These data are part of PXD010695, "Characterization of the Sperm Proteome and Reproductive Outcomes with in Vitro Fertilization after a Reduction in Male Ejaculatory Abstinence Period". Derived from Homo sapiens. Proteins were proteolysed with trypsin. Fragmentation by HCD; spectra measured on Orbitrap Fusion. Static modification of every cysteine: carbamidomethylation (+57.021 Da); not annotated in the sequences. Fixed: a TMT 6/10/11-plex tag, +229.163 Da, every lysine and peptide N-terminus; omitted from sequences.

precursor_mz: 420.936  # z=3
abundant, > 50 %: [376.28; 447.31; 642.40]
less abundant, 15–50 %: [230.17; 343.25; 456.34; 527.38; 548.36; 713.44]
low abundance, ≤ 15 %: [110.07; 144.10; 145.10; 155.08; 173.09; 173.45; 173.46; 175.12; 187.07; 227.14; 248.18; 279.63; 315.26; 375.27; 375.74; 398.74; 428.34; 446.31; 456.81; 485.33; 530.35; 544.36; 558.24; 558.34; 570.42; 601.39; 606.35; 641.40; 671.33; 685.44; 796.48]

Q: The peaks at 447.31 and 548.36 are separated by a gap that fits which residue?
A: Between the peaks lies a gap of 101.05, matching threonine (T), for which the residue mass is 101.05.

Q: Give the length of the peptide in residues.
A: Residues: 8.

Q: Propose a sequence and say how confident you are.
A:
* ILADATAK: firm, 99%

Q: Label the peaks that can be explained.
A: int AT-CO (145.10); int AT-H2O (155.08); int AT (173.09); int AD (187.07); whole tag (230.17); a1+ (315.26); b1+ (343.25); y1+ (376.28); a2+ (428.34); y2+ (447.31); b2+ (456.34); b3+ (527.38); y3-H2O+ (530.35); y3+ (548.36); y4-H2O+ (601.39); b4+ (642.40); a5+ (685.44); b5+ (713.44); b6-H2O+ (796.48)

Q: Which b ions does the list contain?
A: b1, b2, b3, b4 and b5.

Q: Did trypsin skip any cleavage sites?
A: Zero missed sites.

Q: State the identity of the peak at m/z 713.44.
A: m/z 713.44 is assigned as b5+, that is, the first 5 residues (ILADA), charge 1+.